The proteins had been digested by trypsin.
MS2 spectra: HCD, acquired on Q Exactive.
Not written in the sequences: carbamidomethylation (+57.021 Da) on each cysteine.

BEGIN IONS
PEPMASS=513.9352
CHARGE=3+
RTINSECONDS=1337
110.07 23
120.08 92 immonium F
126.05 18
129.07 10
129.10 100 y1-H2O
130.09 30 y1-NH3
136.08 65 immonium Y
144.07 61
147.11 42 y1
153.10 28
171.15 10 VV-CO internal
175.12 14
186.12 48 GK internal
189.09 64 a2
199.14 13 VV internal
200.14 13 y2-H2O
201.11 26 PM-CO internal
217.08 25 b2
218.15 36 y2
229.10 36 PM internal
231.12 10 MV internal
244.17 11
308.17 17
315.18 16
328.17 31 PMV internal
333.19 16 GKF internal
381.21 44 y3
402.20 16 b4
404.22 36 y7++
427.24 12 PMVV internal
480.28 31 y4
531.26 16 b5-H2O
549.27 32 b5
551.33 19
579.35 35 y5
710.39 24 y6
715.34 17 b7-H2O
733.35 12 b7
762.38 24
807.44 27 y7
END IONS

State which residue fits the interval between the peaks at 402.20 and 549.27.
They sit 147.07 apart, and that matches phenylalanine (F) (residue mass 147.07).

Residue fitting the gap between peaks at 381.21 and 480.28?
Taking the difference yields 99.07, in agreement with valine (V), residue mass 99.07.

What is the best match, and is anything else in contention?
DTGKFPSPMVVYAK
Confidence in the match: 0.99

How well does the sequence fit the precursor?
Computed m/z 513.9340, giving +2.3 ppm error.

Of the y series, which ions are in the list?
y1, y2, y3, y4, y5, y6 and y7.

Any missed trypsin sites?
1 (after K4).

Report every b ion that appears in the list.
b2, b4, b5 and b7.